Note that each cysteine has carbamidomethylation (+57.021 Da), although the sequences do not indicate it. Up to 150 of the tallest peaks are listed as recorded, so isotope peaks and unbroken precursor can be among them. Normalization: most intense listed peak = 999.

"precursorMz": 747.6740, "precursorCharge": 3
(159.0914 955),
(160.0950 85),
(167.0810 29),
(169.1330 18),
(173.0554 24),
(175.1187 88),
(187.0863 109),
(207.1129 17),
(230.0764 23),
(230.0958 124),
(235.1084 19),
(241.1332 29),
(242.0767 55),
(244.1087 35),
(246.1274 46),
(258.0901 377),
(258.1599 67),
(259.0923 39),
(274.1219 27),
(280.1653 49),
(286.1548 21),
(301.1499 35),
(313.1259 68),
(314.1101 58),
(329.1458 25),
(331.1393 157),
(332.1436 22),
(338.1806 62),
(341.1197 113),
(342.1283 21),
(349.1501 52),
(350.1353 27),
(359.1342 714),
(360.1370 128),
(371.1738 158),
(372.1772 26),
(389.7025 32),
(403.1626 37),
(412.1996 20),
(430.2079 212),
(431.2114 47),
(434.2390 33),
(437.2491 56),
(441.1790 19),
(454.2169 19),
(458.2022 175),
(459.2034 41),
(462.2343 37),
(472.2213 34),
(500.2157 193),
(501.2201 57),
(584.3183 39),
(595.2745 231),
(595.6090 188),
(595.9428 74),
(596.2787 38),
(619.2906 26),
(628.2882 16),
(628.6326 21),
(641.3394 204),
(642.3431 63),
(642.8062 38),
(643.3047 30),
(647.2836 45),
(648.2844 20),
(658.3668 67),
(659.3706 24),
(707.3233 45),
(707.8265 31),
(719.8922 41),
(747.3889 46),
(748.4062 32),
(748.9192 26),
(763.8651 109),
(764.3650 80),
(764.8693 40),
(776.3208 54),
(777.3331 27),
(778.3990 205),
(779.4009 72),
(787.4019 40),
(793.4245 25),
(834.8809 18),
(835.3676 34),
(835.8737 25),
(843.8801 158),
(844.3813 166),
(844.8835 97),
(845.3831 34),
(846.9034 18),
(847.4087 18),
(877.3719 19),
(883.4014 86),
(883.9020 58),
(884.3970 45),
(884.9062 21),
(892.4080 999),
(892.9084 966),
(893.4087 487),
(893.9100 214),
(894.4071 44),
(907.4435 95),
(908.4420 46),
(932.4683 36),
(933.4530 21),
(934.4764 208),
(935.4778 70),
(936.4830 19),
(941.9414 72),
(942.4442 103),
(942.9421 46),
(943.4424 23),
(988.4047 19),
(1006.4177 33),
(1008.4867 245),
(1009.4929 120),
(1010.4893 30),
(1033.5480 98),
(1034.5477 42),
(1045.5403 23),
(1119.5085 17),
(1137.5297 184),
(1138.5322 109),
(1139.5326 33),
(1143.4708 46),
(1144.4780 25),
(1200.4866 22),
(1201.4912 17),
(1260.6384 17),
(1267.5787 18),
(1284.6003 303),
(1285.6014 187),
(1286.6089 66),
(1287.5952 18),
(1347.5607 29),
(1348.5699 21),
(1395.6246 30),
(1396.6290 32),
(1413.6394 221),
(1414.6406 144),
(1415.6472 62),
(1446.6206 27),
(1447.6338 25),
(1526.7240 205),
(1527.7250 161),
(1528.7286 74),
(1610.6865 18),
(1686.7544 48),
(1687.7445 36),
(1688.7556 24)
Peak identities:
y1 +R: 175.1187
y2 +Y: 338.1806
y3 +V: 437.2491
y4 +F: 584.3183
y5 +G: 641.3394
y6 +H: 778.3990
y6(2+): 389.7025
y7 +E: 907.4435
y8 +T: 1008.4867
y9 +E: 1137.5297
y10 +F: 1284.6003
y10(2+): 642.8062
y11 +E: 1413.6394
y11(2+): 707.3233
y12 +L: 1526.7240
y12(2+): 763.8651
y13 +C: 1686.7544
y13(2+): 843.8801
y14(2+) +P: 892.4080
y15(2+) +V: 941.9414
b2 +N[Deamidated]G: 173.0554
b3 +W: 359.1342
b4 +V: 458.2022
y10-17: 1267.5787
y11-18: 1395.6246
y13-18(2+): 834.8809
y13-17(2+): 835.3676
y14-18(2+): 883.4014
b3-18: 341.1197
b4-17: 441.1790
a3: 331.1393
a4: 430.2079
internal PC-28: 230.0958
internal GW: 244.1087
internal CL-28: 246.1274
internal PC: 258.0901
internal WV-28: 258.1599
internal CL: 274.1219
internal WV: 286.1548
internal ETE-18: 342.1283
internal ETE: 360.1370
internal PCL: 371.1738
internal CLE: 403.1626
internal PCLE: 500.2157
internal PCLEF: 647.2836
immonium W: 159.0914
immonium W+i: 160.0950
internal PC+i: 259.0923
a3+i: 332.1436
internal PCL+i: 372.1772
a4+i: 431.2114
b4+i: 459.2034
internal PCLE+i: 501.2201
y5+i: 642.3431
y10(2+)+i: 643.3047
internal PCLEF+i: 648.2844
y11(2+)+i: 707.8265
y12(2+)+i: 764.3650
y12(2+)+2i: 764.8693
y6+i: 779.4009
y13-17(2+)+i: 835.8737
y13(2+)+i: 844.3813
y13(2+)+2i: 844.8835
y13(2+)+3i: 845.3831
y14-18(2+)+i: 883.9020
y14-18(2+)+2i: 884.3970
y14-18(2+)+3i: 884.9062
y14(2+)+i: 892.9084
y14(2+)+2i: 893.4087
y14(2+)+3i: 893.9100
y7+i: 908.4420
y15(2+)+i: 942.4442
y15(2+)+2i: 942.9421
y15(2+)+3i: 943.4424
y8+i: 1009.4929
y8+2i: 1010.4893
y9+i: 1138.5322
y9+2i: 1139.5326
y10+i: 1285.6014
y10+2i: 1286.6089
y11-18+i: 1396.6290
y11+i: 1414.6406
y11+2i: 1415.6472
y12+i: 1527.7250
y12+2i: 1528.7286
y13+i: 1687.7445
y13+2i: 1688.7556
Plausible peptides: {"N[Deamidated]GWVPCLEFETEHGFVYR": "highly likely"}
Formula: C103H141N25O30S; Monoisotopic mass: 2239.9997 Da; Precursor error: +0.2 ppm; Measured neutral mass: 2240.000 Da; Order not shown by the fragments: N1-G2

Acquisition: The sample was prepared from Nicotiana benthamiana. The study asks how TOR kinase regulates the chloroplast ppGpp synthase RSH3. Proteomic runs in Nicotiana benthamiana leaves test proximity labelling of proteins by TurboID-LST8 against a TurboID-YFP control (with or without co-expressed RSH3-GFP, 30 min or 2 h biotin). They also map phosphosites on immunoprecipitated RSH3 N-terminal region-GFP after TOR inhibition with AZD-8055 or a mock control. The sample: material: leaf. For digestion, trypsin was used. The instrument was Q Exactive, and the fragmentation method was HCD.